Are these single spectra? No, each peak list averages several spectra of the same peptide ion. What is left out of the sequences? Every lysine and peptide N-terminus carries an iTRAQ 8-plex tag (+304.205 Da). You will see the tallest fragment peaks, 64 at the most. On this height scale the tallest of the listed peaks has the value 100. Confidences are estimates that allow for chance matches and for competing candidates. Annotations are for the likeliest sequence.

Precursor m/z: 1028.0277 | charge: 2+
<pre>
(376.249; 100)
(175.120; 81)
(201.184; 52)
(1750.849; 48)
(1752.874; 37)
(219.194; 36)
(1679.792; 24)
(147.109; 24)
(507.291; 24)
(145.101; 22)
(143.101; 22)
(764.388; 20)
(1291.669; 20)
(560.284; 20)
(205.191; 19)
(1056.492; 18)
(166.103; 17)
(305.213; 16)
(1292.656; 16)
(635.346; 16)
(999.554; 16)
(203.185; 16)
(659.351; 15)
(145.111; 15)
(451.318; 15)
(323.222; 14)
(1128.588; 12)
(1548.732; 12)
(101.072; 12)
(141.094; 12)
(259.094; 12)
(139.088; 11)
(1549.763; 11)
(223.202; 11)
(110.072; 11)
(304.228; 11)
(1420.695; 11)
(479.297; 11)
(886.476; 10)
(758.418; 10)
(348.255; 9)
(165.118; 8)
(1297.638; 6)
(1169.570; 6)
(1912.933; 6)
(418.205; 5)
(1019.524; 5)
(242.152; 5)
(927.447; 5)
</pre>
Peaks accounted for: 175.120 -> y1, 418.205 -> y3, 560.284 -> y5, 659.351 -> y6, 758.418 -> y7, 886.476 -> y8, 999.554 -> y9, 1128.588 -> y10, 1291.669 -> y11, 1420.695 -> y12, 1548.732 -> y13, 1679.792 -> y14, 376.249 -> b1, 507.291 -> b2, 635.346 -> b3, 764.388 -> b4, 927.447 -> b5, 1056.492 -> b6, 1169.570 -> b7, 1297.638 -> b8, 1549.763 -> b11-NH3, 348.255 -> a1, 479.297 -> a2, 1019.524 -> precursor-NH3++, 242.152 -> internal LQ, 101.072 -> immonium Q, 305.213 -> whole tag, 1292.656 -> y11 13C
Interpretation: AMQEYELQVVAAQDR [99%]
Theoretical neutral mass: 2054.0409 Da | Bond coverage: 12 of 14 | Source protein: Pyridoxal kinase PdxY (pdxY, P77150) | Residues: 260-274 | Taxon: Escherichia coli | Order not fixed by the main ion series: Q13-D14

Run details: Sample source (organism): Escherichia coli. MS2 fragmentation method: HCD.